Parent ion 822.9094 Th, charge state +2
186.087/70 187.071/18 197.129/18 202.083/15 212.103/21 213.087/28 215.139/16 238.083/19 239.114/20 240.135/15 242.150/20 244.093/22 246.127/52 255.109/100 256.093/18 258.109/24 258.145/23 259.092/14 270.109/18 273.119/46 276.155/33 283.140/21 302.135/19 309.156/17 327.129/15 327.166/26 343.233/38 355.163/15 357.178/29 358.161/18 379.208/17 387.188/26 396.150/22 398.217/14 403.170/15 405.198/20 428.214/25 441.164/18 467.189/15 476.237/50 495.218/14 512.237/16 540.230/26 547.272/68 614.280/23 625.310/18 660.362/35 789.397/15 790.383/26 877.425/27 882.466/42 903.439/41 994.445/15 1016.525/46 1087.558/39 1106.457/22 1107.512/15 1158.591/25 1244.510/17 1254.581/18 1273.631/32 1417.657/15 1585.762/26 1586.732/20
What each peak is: {"276.155": "y2", "405.198": "y3", "476.237": "y4", "547.272": "y5", "660.362": "y6", "789.397": "y7", "903.439": "y8", "1016.525": "y9", "1087.558": "y10", "1158.591": "y11", "1273.631": "y12", "186.087": "b2", "273.119": "b3", "258.145": "y2-18", "387.188": "y3-18", "255.109": "b3-18", "256.093": "b3-17", "355.163": "b4-17", "187.071": "internal-DA", "202.083": "internal-NS", "244.093": "internal-NE", "258.109": "internal-DAA", "259.092": "internal-EE", "302.135": "internal-SVD", "357.178": "internal-LNE", "428.214": "internal-ALNE"}
Suggested sequence: ANSVDAALNELAAEEK
Chance of being right: 99%
Other candidates: none
Modifications: none
Formula: C68H113N19O28
Calculated mass: 1643.8002 Da
Precursor error: +2.4 ppm
Species: Leishmania mexicana
Order not shown by the fragments: A1-N2, E15-K16

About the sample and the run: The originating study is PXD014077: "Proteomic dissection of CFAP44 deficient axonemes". The sample was sourced from Leishmania mexicana MHOM/GT/2001/U1103. The study asks how loss of the axonemal protein CFAP44 changes the protein composition of the Leishmania mexicana flagellar axoneme. Flagellar skeletons were purified from CFAP44 knockout promastigotes and the parental Cas9 T7 line and compared by label-free quantitative proteomics. Experimental condition: strain: MHOM/GT/2001/U1103 Cas9 T7; material: flagellar skeletons (axonemes) of promastigotes; genotype: parental (Cas9 T7); extract: detergent- and salt-insoluble flagellar skeleton fraction. Digestion: trypsin. The mass spectrometer used was Q Exactive, with HCD as the fragmentation method.